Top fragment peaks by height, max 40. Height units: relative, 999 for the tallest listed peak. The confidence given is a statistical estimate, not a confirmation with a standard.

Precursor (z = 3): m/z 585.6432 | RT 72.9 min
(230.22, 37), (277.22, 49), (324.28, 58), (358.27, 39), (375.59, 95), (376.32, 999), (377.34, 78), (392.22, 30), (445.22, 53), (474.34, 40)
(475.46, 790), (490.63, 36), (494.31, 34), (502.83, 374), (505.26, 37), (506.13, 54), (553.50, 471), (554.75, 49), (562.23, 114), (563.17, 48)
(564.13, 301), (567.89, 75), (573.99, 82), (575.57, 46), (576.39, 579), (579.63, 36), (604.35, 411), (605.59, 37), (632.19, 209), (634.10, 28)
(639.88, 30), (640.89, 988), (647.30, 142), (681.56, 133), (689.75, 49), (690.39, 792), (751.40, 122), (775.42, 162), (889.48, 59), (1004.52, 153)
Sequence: [TMT6plex]-QM[Oxidation]AAQNDFEVK[TMT6plex], 99%
Calculated mass: 1753.9075 Da
Explained intensity: 77%
Bonds covered: 8 of 10
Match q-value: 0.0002
Organism: Paratrimastix pyriformis
Neutral mass: 1753.908 Da
Fragment assignments:
376.32 → y1+
475.46 → y2+
604.35 → y3+
751.40 → y4+
554.75 → y7++
505.26 → b2+
647.30 → b4+
775.42 → b5+
889.48 → b6+
445.22 → b6++
1004.52 → b7+
502.83 → b7++
640.89 → b9++
690.39 → b10++
681.56 → b10-H2O++
576.39 → b3+ or b8++
632.19 → b9-H2O++ or b9-NH3++
377.34 → y1+ isotope

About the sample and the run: Sample: Paratrimastix pyriformis. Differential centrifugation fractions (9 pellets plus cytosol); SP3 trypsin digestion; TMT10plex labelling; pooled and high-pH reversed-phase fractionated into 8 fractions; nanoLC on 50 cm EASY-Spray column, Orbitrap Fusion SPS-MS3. For digestion, trypsin was used. MS2 spectra: CID, acquired on Orbitrap Fusion. The fragment scans are low resolution (about ±0.5 m/z).